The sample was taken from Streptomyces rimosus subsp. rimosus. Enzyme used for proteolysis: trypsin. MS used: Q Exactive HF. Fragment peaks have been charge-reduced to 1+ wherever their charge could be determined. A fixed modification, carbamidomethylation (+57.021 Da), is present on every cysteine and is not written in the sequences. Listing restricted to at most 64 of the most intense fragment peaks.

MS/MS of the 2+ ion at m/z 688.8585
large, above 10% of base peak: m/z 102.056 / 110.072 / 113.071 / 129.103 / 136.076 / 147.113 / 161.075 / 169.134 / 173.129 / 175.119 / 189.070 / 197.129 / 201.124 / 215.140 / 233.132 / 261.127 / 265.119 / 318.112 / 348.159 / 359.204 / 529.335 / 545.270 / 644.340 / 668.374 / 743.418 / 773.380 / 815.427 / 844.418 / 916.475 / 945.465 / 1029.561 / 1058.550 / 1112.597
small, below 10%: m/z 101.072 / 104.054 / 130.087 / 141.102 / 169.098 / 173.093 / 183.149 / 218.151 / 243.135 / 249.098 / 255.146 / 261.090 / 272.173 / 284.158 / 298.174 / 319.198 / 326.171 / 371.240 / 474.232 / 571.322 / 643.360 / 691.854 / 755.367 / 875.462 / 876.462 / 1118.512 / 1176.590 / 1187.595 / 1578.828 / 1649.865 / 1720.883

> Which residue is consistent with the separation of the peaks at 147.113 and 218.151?
gap=71.038; residue=alanine (A); residue mass=71.037

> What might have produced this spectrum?
TVM(ox)ITGDNPLTAK
Match confidence: 99%

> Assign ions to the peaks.
147.113 y(1)
218.151 y(2)
319.198 y(3)
529.335 y(5)
815.427 y(8)
916.475 y(9)
1029.561 y(10)
1176.590 y(11)
201.124 b(2)
348.159 b(3)
129.103 y(1)-H2O
130.087 y(1)-NH3
1112.597 y(11)-CH4SO
173.129 a(2)
104.054 immonium M

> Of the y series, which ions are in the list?
y1, y2, y3, y5, y8, y9, y10 and y11.

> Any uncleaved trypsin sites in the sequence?
No.

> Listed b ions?
b2 and b3.